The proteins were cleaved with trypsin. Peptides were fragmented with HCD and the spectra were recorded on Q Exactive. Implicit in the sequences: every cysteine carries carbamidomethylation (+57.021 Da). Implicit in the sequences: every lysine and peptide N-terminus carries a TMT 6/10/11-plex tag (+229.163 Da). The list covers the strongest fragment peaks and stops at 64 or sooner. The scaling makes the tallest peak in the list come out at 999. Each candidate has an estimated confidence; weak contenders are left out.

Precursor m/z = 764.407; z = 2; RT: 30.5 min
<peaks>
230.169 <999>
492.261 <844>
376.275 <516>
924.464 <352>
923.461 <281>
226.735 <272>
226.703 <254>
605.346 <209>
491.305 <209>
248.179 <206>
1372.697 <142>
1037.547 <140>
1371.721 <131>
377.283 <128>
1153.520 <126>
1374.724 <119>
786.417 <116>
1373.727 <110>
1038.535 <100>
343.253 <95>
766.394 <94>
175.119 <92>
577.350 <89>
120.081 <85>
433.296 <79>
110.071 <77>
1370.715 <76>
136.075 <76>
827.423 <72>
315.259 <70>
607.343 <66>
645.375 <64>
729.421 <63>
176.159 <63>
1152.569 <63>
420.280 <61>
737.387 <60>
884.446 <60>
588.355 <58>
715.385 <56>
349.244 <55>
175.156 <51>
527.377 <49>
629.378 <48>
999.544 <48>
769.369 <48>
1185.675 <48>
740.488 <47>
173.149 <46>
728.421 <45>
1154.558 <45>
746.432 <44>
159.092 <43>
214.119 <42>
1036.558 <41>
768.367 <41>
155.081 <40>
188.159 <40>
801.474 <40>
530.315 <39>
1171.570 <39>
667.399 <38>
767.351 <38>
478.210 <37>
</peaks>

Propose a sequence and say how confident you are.
FDLPGYDDK
How sure: confident, 99%

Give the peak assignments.
120.081: immonium F | 136.075: immonium Y | 230.169: tag ion | 349.244: a1 | 376.275: y1 | 377.283: y1 13C | 491.305: y2 | 492.261: b2 | 577.350: a3 | 605.346: b3 | 769.369: y4 | 923.461: y6 | 1036.558: y7 | 1037.547: b7 | 1038.535: b7 13C | 1152.569: b8

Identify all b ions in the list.
b2, b3, b7 and b8.

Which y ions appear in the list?
y1, y2, y4, y6 and y7.